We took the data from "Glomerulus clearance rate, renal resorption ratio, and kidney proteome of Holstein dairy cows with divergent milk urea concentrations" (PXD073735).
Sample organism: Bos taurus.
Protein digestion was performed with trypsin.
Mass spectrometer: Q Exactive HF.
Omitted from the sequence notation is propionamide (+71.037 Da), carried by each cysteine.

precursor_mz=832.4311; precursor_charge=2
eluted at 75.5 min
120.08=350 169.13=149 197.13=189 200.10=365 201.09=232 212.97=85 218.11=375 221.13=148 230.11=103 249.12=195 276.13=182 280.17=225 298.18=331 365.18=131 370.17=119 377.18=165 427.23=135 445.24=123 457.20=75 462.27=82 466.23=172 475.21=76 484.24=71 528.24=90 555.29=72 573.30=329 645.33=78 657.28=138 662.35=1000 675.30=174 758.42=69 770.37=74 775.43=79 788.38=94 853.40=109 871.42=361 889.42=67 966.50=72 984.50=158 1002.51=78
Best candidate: SATQSAEITIPVTFQA 99%
PTMs: none
Error: +0.7 ppm
Matched intensity: 90%
Cleavages seen: 8 of 15
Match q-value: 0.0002
Labelled peaks: [(120.08, "imm(F)"), (169.13, "int. PV-CO"), (197.13, "int. PV"), (200.10, "y2-H2O"), (201.09, "y2-NH3"), (218.11, "y2"), (221.13, "int. TF-CO"), (230.11, "int. TQ"), (249.12, "int. TF"), (276.13, "int. FQ"), (280.17, "int. PVT-H2O"), (298.18, "int. PVT"), (365.18, "y3"), (370.17, "b4-H2O"), (377.18, "int. TFQ"), (445.24, "int. PVTF"), (457.20, "b5-H2O"), (466.23, "y4"), (475.21, "b5"), (528.24, "b6-H2O"), (573.30, "int. PVTFQ"), (645.33, "y6-NH3"), (657.28, "b7-H2O"), (662.35, "y6"), (675.30, "b7"), (770.37, "b8-H2O"), (775.43, "y7"), (788.38, "b8"), (871.42, "b9-H2O"), (889.42, "b9"), (984.50, "b10-H2O"), (1002.51, "b10")]